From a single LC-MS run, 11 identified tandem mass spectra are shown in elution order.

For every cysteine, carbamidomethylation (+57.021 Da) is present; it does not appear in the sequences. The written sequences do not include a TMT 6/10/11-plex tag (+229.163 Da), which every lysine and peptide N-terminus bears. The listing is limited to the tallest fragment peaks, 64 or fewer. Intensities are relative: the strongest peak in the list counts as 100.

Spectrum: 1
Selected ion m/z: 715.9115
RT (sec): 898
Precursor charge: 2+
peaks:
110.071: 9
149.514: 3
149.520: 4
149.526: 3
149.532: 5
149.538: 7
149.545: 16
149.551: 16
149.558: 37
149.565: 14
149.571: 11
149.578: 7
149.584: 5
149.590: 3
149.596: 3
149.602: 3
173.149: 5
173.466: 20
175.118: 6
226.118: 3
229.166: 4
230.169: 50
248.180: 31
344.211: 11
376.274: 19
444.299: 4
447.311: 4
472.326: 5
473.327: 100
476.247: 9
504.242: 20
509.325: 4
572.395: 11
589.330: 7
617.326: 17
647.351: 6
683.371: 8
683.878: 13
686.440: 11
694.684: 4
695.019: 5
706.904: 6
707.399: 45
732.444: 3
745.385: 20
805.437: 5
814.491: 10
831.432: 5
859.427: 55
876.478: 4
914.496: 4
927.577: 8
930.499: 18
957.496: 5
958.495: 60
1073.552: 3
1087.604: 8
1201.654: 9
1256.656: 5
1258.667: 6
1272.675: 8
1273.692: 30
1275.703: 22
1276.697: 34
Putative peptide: NCLQNVPK, confident
Modifications: only the fixed ones
Monoisotopic mass: 1429.8117 Da
Precursor error: -2.3 ppm
Taxon: Chaetomium thermophilum
Measured neutral mass: 1429.808 Da
Residues whose order the peaks leave open: none
Peak annotations: 230.169 (intact tag), 344.211 (b(1)), 376.274 (y(1)), 473.327 (y(2)), 476.247 (a(2)), 504.242 (b(2)), 572.395 (y(3)), 589.330 (a(3)), 617.326 (b(3)), 686.440 (y(4)), 706.904 (precursor-H2O++), 707.399 (precursor-NH3++), 745.385 (b(4)), 814.491 (y(5)), 831.432 (a(5)), 859.427 (b(5)), 927.577 (y(6)), 930.499 (a(6)), 958.495 (b(6)), 1087.604 (y(7))

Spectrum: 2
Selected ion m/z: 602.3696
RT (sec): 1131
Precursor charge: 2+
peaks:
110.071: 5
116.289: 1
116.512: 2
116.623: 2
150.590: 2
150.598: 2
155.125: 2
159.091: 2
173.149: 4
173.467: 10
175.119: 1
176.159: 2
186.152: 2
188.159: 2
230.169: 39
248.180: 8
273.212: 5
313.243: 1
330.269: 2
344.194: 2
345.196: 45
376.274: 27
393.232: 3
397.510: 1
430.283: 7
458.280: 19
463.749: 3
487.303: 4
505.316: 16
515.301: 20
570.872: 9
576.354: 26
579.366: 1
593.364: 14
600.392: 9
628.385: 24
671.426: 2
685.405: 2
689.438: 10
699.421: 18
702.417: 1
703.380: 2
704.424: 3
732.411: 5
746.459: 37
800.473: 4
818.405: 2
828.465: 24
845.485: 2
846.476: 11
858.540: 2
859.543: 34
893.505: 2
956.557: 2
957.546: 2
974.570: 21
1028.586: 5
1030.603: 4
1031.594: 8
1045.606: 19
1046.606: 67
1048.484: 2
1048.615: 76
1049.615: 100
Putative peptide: DLGLAEK, confident
Modifications: only the fixed ones
Monoisotopic mass: 1202.7276 Da
Precursor error: -2.5 ppm
Taxon: Chaetomium thermophilum
Measured neutral mass: 1202.725 Da
Residues whose order the peaks leave open: none
Peak annotations: 230.169 (intact tag), 345.196 (b(1)), 376.274 (y(1)), 458.280 (b(2)), 487.303 (a(3)), 505.316 (y(2)), 515.301 (b(3)), 576.354 (y(3)), 593.364 (precursor-H2O++), 600.392 (a(4)), 628.385 (b(4)), 671.426 (y(4)-H2O), 689.438 (y(4)), 699.421 (b(5)), 746.459 (y(5)), 800.473 (a(6)), 828.465 (b(6)), 859.543 (y(6))

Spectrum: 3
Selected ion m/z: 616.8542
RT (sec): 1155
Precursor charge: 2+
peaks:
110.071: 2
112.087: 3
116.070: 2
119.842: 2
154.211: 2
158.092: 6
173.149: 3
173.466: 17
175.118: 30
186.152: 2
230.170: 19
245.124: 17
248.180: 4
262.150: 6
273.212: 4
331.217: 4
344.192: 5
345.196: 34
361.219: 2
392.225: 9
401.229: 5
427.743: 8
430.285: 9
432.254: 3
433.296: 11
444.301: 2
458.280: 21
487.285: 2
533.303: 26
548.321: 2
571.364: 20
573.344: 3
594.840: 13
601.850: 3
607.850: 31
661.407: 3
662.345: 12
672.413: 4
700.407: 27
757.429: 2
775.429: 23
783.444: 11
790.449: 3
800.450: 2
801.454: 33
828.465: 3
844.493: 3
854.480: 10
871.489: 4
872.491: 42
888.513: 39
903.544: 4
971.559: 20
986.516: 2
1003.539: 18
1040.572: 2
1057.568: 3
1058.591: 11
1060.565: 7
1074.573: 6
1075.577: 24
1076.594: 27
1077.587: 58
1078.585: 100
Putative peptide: DIIETAVSR, confident
Modifications: only the fixed ones
Monoisotopic mass: 1231.6975 Da
Precursor error: -3.0 ppm
Taxon: Chaetomium thermophilum
Measured neutral mass: 1231.694 Da
Residues whose order the peaks leave open: none
Peak annotations: 112.087 (R-NH3 immonium), 158.092 (y(1)-NH3), 175.118 (y(1)), 230.170 (intact tag), 245.124 (y(2)-NH3), 262.150 (y(2)), 344.192 (y(3)-NH3), 345.196 (b(1)), 361.219 (y(3)), 430.285 (a(2)), 432.254 (y(4)), 458.280 (b(2)), 533.303 (y(5)), 571.364 (b(3)), 607.850 (precursor-H2O++), 662.345 (y(6)), 672.413 (a(4)), 700.407 (b(4)), 775.429 (y(7)), 783.444 (b(5)-H2O), 801.454 (b(5)), 844.493 (a(6)), 854.480 (b(6)-H2O), 871.489 (y(8)-NH3), 872.491 (b(6)), 888.513 (y(8)), 971.559 (b(7)), 1040.572 (b(8)-H2O), 1058.591 (b(8))
Likely also present: TIELDGK, charge 2, m/z 617.37; its peaks: 433.296 (y(2)), 444.301 (b(2)), 548.321 (y(3)), 573.344 (b(3)), 661.407 (y(4)), 790.449 (y(5))

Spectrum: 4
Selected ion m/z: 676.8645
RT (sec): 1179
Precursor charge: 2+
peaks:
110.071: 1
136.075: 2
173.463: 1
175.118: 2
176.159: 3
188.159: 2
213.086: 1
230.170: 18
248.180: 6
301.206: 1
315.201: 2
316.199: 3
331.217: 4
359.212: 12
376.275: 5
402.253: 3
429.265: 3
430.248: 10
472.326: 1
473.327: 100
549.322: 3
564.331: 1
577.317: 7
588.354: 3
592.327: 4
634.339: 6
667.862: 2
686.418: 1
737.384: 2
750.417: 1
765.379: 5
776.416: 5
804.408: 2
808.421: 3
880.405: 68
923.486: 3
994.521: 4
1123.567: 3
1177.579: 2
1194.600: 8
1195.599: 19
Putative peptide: EAFGMDPK, confident
Modifications: only the fixed ones
Monoisotopic mass: 1351.7212 Da
Precursor error: -5.0 ppm
Taxon: Chaetomium thermophilum
Measured neutral mass: 1351.714 Da
Residues whose order the peaks leave open: none
Peak annotations: 213.086 (internal-DP), 230.170 (intact tag), 331.217 (a(1)), 359.212 (b(1)), 376.275 (y(1)), 402.253 (a(2)), 430.248 (b(2)), 473.327 (y(2)), 549.322 (a(3)), 577.317 (b(3)), 588.354 (y(3)), 634.339 (b(4)), 667.862 (precursor-H2O++), 737.384 (a(5)), 765.379 (b(5)), 776.416 (y(5)), 880.405 (b(6)), 923.486 (y(6)), 994.521 (y(7))

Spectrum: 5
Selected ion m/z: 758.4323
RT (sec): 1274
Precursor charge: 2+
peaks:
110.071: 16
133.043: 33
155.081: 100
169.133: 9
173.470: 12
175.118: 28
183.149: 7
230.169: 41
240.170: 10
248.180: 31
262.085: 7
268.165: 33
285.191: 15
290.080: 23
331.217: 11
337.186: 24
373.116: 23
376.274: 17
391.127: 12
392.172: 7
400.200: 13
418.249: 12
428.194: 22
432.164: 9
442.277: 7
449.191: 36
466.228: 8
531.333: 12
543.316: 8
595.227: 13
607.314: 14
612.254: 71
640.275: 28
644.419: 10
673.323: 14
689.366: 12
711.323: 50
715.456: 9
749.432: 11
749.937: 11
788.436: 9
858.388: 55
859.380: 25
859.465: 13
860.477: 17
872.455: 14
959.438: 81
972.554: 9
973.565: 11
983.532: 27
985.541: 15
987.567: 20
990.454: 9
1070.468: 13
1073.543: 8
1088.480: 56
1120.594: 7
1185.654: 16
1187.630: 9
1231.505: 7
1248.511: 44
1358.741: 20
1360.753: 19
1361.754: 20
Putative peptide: TSILASANPIGSR, probable
Modifications: only the fixed ones
Monoisotopic mass: 1514.8619 Da
Precursor error: -7.8 ppm
Taxon: Chaetomium thermophilum
Measured neutral mass: 1514.850 Da
Residues whose order the peaks leave open: S6-N8, P9-S12
Peak annotations: 175.118 (y(1)), 230.169 (intact tag), 331.217 (b(1)), 418.249 (b(2)), 531.333 (b(3)), 644.419 (b(4)), 715.456 (b(5)), 749.432 (precursor-H2O++), 749.937 (precursor-H2O++ isotope), 872.455 (y(9)), 985.541 (y(10)), 987.567 (b(8)), 1185.654 (y(12))
Likely also present: M[+15.9949]VMPGDNVEM[+15.9949]VAEIHHPIAMEPGLR, charge 4, m/z 759.37; its peaks: 442.277 (y(4)), 607.314 (b(3)), 983.532 (y(9)), 990.454 (b(7)), 1120.594 (y(10))

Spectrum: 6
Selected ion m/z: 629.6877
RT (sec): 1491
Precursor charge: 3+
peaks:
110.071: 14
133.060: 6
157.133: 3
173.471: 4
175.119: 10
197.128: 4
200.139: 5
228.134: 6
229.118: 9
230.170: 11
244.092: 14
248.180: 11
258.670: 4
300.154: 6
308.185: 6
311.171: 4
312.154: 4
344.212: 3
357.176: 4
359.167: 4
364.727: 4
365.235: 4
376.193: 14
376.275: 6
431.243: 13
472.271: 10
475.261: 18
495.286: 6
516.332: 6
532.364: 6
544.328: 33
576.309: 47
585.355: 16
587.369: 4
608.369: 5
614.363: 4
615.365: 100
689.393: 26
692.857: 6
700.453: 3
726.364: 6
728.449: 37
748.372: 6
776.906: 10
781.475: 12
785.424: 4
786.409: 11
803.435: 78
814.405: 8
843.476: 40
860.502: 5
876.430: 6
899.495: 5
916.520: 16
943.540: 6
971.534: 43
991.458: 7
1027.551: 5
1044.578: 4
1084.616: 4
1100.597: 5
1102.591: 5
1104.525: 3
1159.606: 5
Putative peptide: NSIAIDQINLTVSNR, confident
Modifications: only the fixed ones
Monoisotopic mass: 1886.0424 Da
Precursor error: -0.6 ppm
Taxon: Chaetomium thermophilum
Measured neutral mass: 1886.041 Da
Residues whose order the peaks leave open: S13-N14
Peak annotations: 175.119 (y(1)), 200.139 (internal-IN-CO), 228.134 (internal-IN), 229.118 (internal-ID), 230.170 (intact tag), 244.092 (internal-DQ), 300.154 (internal-AID), 344.212 (b(1)), 357.176 (internal-IDQ), 359.167 (y(3)-NH3), 376.193 (y(3)), 431.243 (b(2)), 475.261 (y(4)), 516.332 (a(3)), 544.328 (b(3)), 576.309 (y(5)), 587.369 (a(4)), 615.365 (b(4)), 689.393 (y(6)), 700.453 (a(5)), 728.449 (b(5)), 785.424 (y(7)-H2O), 786.409 (y(7)-NH3), 803.435 (y(7)), 843.476 (b(6)), 899.495 (y(8)-NH3), 916.520 (y(8)), 943.540 (a(7)), 971.534 (b(7)), 1027.551 (y(9)-NH3), 1044.578 (y(9)), 1084.616 (b(8)), 1159.606 (y(10))

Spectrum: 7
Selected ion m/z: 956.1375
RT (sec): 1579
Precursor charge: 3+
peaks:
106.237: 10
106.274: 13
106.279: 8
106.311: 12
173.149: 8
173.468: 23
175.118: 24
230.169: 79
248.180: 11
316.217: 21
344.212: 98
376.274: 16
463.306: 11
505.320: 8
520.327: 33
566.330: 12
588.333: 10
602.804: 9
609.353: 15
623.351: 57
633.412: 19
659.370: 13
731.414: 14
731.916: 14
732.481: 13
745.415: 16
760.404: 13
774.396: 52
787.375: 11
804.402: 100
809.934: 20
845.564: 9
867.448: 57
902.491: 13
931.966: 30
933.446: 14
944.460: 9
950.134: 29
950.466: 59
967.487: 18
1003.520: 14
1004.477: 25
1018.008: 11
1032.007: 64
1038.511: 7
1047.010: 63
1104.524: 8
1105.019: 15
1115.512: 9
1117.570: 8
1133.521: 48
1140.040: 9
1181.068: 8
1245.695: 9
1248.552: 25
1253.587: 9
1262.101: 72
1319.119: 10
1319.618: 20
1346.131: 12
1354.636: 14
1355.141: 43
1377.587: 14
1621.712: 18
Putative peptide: NPFADKNPFEDEAEPSNLSMR, confident
Modifications: only the fixed ones
Monoisotopic mass: 2865.4009 Da
Precursor error: -3.6 ppm
Taxon: Chaetomium thermophilum
Measured neutral mass: 2865.391 Da
Residues whose order the peaks leave open: P2-F3, P8-F9, P15-N17, L18-M20
Peak annotations: 175.118 (y(1)), 230.169 (intact tag), 316.217 (a(1)), 344.212 (b(1)), 566.330 (b(6)++), 588.333 (b(3)), 623.351 (b(7)++), 659.370 (b(4)), 745.415 (b(9)++), 774.396 (b(5)), 787.375 (y(7)-NH3), 804.402 (y(7)), 809.934 (b(10)++), 867.448 (b(11)++), 902.491 (internal-PFADKN), 931.966 (b(12)++), 933.446 (y(8)), 950.134 (precursor-H2O+++), 950.466 (precursor-NH3+++), 967.487 (b(13)++), 1004.477 (y(9)), 1032.007 (b(14)++), 1047.010 (y(16)++), 1104.524 (y(17)++), 1105.019 (y(17)++ isotope), 1115.512 (y(10)-H2O), 1133.521 (y(10)), 1140.040 (y(18)++), 1181.068 (b(17)++), 1245.695 (b(7)), 1248.552 (y(11)), 1253.587 (y(20)-NH3++), 1262.101 (y(20)++), 1377.587 (y(12)), 1621.712 (y(14))

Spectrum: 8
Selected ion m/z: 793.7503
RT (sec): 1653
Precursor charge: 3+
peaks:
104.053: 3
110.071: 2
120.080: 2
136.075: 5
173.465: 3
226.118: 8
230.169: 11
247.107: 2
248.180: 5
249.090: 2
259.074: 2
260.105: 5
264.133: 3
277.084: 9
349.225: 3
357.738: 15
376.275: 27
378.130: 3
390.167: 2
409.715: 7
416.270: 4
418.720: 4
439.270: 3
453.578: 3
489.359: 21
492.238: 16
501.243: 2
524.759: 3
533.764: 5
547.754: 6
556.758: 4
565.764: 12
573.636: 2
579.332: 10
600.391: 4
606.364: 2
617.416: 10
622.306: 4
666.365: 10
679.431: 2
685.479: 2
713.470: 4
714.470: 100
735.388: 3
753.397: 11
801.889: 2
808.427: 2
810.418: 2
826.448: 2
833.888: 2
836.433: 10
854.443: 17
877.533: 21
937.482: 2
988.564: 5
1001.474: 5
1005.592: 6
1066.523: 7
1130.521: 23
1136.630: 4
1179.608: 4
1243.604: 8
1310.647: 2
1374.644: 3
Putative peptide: SVYSSTM[+15.9949]ELMQYPQIK, confident
Modifications: oxidation on M7
Monoisotopic mass: 2378.2268 Da
Precursor error: +1.0 ppm
Taxon: Chaetomium thermophilum
Measured neutral mass: 2378.229 Da
Residues whose order the peaks leave open: S1-V2
Peak annotations: 104.053 (M immonium), 136.075 (Y immonium), 226.118 (internal-PQ), 230.169 (intact tag), 249.090 (internal-TM[+15.9949]), 259.074 (internal-M[+15.9949]E-H2O), 260.105 (internal-MQ), 277.084 (internal-M[+15.9949]E), 349.225 (y(4)-NH3++), 357.738 (y(4)++), 376.275 (y(1)), 378.130 (internal-TM[+15.9949]E), 390.167 (internal-M[+15.9949]EL), 416.270 (b(2)), 439.270 (y(5)++), 489.359 (y(2)), 579.332 (b(3)), 600.391 (y(3)-NH3), 617.416 (y(3)), 666.365 (b(4)), 714.470 (y(4)), 735.388 (b(5)-H2O), 753.397 (b(5)), 826.448 (a(6)), 836.433 (b(6)-H2O), 854.443 (b(6)), 877.533 (y(5)), 937.482 (b(7)-CH4SO), 988.564 (y(6)-NH3), 1001.474 (b(7)), 1005.592 (y(6)), 1066.523 (b(8)-CH4SO), 1130.521 (b(8)), 1136.630 (y(7)), 1179.608 (b(9)-CH4SO), 1243.604 (b(9)), 1310.647 (b(10)-CH4SO), 1374.644 (b(10))

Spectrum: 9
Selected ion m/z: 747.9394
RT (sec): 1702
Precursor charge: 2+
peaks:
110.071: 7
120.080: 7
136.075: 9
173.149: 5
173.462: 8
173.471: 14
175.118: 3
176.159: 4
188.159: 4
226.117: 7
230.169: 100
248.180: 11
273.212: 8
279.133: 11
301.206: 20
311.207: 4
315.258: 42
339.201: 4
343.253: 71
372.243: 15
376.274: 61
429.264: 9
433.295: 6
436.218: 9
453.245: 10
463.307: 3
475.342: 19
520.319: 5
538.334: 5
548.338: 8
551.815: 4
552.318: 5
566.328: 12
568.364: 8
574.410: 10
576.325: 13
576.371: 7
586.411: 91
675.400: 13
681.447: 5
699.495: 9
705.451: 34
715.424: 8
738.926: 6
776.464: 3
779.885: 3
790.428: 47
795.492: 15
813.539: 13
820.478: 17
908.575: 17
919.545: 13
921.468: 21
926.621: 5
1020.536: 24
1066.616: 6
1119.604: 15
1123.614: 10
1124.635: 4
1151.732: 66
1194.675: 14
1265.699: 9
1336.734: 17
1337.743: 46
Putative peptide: AAGFVDMVVK, confident
Modifications: only the fixed ones
Monoisotopic mass: 1493.8682 Da
Precursor error: -2.6 ppm
Taxon: Chaetomium thermophilum
Measured neutral mass: 1493.864 Da
Residues whose order the peaks leave open: none
Peak annotations: 120.080 (F immonium), 230.169 (intact tag), 273.212 (a(1)), 301.206 (b(1)), 372.243 (b(2)), 376.274 (y(1)), 429.264 (b(3)), 475.342 (y(2)), 574.410 (y(3)), 675.400 (b(5)), 705.451 (y(4)), 790.428 (b(6)), 820.478 (y(5)), 919.545 (y(6)), 921.468 (b(7)), 1020.536 (b(8)), 1066.616 (y(7)), 1119.604 (b(9)), 1194.675 (y(9))
Likely also present: IPGAINIPIK, charge 2, m/z 747.49; its peaks: 568.364 (b(4)), 586.411 (y(3)), 681.447 (b(5)), 699.495 (y(4)), 795.492 (b(6)), 813.539 (y(5)), 908.575 (b(7)), 926.621 (y(6)), 1151.732 (y(9))

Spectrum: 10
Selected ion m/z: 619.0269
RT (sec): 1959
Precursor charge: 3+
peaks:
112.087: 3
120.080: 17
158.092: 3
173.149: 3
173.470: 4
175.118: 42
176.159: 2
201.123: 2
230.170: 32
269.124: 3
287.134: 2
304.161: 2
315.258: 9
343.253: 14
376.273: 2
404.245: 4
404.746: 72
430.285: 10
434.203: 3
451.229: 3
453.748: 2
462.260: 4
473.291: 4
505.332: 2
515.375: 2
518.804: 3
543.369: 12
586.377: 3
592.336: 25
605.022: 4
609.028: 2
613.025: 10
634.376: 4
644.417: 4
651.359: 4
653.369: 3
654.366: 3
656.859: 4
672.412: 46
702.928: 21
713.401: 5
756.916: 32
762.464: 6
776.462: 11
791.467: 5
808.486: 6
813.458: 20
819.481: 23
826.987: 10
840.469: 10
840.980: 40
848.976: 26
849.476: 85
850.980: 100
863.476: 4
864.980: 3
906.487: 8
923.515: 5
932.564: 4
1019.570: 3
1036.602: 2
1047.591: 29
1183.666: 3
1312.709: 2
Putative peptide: LSLEFLDKFER, confident
Modifications: only the fixed ones
Monoisotopic mass: 1854.0657 Da
Precursor error: -3.7 ppm
Taxon: Chaetomium thermophilum
Measured neutral mass: 1854.059 Da
Residues whose order the peaks leave open: none
Peak annotations: 112.087 (R-NH3 immonium), 120.080 (F immonium), 158.092 (y(1)-NH3), 175.118 (y(1)), 201.123 (internal-SL), 230.170 (intact tag), 287.134 (y(2)-NH3), 304.161 (y(2)), 315.258 (a(1)), 343.253 (b(1)), 404.746 (y(4)++), 430.285 (b(2)), 434.203 (y(3)-NH3), 451.229 (y(3)), 453.748 (y(5)-NH3++), 462.260 (y(5)++), 473.291 (internal-DK), 505.332 (internal-KF), 515.375 (a(3)), 518.804 (y(6)++), 543.369 (b(3)), 586.377 (internal-LDK), 592.336 (y(7)++), 613.025 (precursor-H2O+++), 634.376 (internal-KFE), 644.417 (a(4)), 656.859 (y(8)++), 672.412 (b(4)), 702.928 (b(8)++), 713.401 (y(9)++), 756.916 (y(10)++), 776.462 (b(9)++), 791.467 (y(4)-NH3), 808.486 (y(4)), 819.481 (b(5)), 840.980 (b(10)++), 906.487 (y(5)-NH3), 923.515 (y(5)), 932.564 (b(6)), 1019.570 (y(6)-NH3), 1036.602 (y(6)), 1047.591 (b(7)), 1183.666 (y(7)), 1312.709 (y(8))

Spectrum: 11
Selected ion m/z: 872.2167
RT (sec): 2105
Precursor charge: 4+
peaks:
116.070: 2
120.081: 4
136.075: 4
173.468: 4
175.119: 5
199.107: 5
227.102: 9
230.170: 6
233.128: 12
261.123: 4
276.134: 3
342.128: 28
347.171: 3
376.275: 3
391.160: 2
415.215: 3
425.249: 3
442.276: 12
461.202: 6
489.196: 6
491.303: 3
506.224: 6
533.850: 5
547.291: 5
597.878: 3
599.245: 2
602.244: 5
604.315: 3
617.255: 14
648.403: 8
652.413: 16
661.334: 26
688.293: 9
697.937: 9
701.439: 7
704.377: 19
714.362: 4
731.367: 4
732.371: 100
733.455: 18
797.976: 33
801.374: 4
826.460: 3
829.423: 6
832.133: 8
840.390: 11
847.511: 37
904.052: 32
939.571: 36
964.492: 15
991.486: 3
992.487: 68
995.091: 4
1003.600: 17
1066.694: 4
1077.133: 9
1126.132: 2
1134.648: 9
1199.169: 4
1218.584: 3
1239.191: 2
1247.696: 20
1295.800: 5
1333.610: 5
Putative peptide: STEGGAPYPEDFQALVEAVTQGKPIPGIR, confident
Modifications: only the fixed ones
Monoisotopic mass: 3484.8608 Da
Precursor error: -6.6 ppm
Taxon: Chaetomium thermophilum
Measured neutral mass: 3484.838 Da
Residues whose order the peaks leave open: S1-E3, G22-K23, P24-I25, P26-I28
Peak annotations: 120.081 (F immonium), 136.075 (Y immonium), 175.119 (y(1)), 199.107 (internal-PE-CO), 227.102 (internal-PE), 230.170 (intact tag), 233.128 (internal-PY-CO), 261.123 (internal-PY), 276.134 (internal-FQ), 342.128 (internal-PED), 347.171 (internal-FQA), 391.160 (internal-DFQ), 425.249 (y(4)-NH3), 442.276 (y(4)), 489.196 (internal-PEDF), 533.850 (y(8)++), 547.291 (b(3)), 597.878 (y(9)++), 602.244 (internal-PYPED), 604.315 (b(4)), 617.255 (internal-PEDFQ), 648.403 (y(10)++), 652.413 (y(6)), 661.334 (b(5)), 688.293 (internal-PEDFQA), 697.937 (y(11)++), 704.377 (a(6)), 714.362 (b(6)-H2O), 732.371 (b(6)), 733.455 (y(12)++), 797.976 (y(13)++), 829.423 (b(7)), 832.133 (y(21)+++), 847.511 (y(14)++), 904.052 (y(15)++), 939.571 (y(16)++), 964.492 (a(8)), 992.487 (b(8)), 995.091 (y(17)-NH3++), 1003.600 (y(17)++), 1066.694 (y(8)), 1077.133 (y(18)++), 1126.132 (y(19)-NH3++), 1134.648 (y(19)++), 1199.169 (y(20)++), 1218.584 (b(10)), 1239.191 (y(21)-NH3++), 1247.696 (y(21)++), 1295.800 (y(10)), 1333.610 (b(11))

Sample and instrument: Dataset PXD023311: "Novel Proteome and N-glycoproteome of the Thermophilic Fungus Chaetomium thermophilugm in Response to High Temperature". The biological source of the sample is Thermochaetoides thermophila. Recorded for this sample: strain: CGMCC 3.17990; material: mycelium; medium: CCM medium; time: 3 days growth; temperature: 30, 50 and 55 °C mixed in one TMT set; fraction: 14. The protease here was trypsin. Instrument used: Q Exactive Plus. Fragmentation used: HCD.